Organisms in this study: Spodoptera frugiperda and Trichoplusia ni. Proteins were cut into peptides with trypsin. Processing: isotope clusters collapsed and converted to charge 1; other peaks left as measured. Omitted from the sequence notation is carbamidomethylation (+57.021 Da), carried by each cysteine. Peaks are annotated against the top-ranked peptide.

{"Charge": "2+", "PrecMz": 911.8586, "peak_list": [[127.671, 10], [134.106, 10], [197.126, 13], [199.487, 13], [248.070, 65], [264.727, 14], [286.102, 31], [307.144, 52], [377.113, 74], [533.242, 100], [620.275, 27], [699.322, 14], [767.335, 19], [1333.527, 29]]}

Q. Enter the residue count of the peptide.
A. Residues: 15.

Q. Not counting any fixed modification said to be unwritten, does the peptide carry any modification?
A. No, there is none to report.

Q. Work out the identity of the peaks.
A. 248.070 (b_2) | 307.144 (y_2) | 377.113 (b_3) | 533.242 (y_4) | 620.275 (y_5) | 767.335 (y_6) | 1333.527 (y_11)

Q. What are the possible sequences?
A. SCEICADGYFSPECK 0.99